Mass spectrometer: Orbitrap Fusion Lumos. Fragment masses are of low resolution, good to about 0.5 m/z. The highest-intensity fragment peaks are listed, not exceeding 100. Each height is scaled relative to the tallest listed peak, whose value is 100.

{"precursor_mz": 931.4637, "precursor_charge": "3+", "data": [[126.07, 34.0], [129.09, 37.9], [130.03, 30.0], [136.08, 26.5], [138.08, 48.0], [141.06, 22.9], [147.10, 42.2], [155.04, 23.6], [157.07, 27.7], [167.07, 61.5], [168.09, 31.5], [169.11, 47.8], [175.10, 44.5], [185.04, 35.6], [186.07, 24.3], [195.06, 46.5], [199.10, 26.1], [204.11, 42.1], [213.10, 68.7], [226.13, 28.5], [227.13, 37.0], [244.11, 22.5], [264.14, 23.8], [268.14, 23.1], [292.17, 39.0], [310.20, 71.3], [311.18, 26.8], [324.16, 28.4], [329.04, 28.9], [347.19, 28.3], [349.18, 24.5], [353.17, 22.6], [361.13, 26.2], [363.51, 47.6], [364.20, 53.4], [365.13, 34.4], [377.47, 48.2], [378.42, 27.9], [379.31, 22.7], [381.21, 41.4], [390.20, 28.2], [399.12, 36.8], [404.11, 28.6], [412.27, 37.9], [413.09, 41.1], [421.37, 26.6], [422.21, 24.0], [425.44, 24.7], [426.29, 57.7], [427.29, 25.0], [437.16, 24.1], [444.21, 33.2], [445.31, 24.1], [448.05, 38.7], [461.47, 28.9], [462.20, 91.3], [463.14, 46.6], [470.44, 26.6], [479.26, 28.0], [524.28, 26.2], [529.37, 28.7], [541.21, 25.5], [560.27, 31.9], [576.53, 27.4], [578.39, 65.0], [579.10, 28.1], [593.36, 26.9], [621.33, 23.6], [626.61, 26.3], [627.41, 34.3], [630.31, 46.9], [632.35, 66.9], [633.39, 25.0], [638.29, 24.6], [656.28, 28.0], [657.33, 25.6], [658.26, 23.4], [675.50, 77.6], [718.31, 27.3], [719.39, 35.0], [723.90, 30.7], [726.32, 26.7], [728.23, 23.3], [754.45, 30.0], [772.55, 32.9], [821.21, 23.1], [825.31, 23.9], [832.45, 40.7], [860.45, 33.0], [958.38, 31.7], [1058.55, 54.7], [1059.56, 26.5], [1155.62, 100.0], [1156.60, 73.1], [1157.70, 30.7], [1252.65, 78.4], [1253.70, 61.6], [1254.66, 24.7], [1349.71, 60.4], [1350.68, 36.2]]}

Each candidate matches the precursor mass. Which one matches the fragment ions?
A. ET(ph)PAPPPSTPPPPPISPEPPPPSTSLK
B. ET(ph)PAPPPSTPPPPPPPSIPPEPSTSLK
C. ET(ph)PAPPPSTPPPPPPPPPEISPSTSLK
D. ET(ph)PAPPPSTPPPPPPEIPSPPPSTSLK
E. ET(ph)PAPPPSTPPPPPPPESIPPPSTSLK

Select C (ET(ph)PAPPPSTPPPPPPPPPEISPSTSLK).

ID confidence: fairly high
Other candidates: ETPAPPPST(ph)PPPPPPPPPEISPSTSLK - very low
Fragment ions, assuming the first:
1155.62 → y(11)
1252.65 → y(12)
675.50 → y(13)²⁺
1156.60 → y(11) isotope
213.10 → b(2)-H3PO4
632.35 → y(6)
1253.70 → y(12) isotope
1349.71 → y(13)
1058.55 → y(10)
147.10 → y(1)
381.21 → b(4)-H3PO4
832.45 → y(8)
129.09 → y(1)-H2O
1350.68 → y(13) isotope
719.39 → y(7)
860.45 → b(9)-H3PO4
772.55 → y(15)²⁺
958.38 → b(9)
723.90 → y(14)²⁺
347.19 → y(3)
479.26 → b(4) or b(10)-H3PO4²⁺
1059.56 → y(10) isotope
633.39 → y(6) isotope
821.21 → y(16)²⁺
268.14 → y(5)²⁺